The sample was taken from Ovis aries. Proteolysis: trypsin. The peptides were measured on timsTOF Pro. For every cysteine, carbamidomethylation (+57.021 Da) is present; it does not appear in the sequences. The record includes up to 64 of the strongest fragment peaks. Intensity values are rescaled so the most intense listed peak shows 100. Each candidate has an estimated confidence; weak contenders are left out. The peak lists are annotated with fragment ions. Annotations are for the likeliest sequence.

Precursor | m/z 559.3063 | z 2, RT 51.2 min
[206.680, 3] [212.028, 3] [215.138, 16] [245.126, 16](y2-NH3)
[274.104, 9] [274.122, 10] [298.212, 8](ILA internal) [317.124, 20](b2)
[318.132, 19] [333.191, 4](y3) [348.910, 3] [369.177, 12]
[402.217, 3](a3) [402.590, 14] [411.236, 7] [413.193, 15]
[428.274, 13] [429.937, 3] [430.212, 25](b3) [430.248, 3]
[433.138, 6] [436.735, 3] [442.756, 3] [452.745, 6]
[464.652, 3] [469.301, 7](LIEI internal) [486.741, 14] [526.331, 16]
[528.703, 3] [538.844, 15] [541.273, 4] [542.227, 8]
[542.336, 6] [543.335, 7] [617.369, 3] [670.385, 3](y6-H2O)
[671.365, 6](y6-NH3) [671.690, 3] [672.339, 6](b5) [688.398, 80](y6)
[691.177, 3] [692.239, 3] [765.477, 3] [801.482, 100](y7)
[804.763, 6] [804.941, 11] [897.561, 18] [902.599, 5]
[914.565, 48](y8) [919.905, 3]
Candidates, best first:
#1 [Carbamyl]-CLIEILASR, 90%
Modifications: carbamylation on the N-terminus
Monoisotopic mass: 1116.5961 Da
Share of listed intensity explained: 54%
Cleavages seen: 5 of 8
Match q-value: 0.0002
Observed mass: 1116.598 Da
Order taken from the database: E4-I5, A7-R9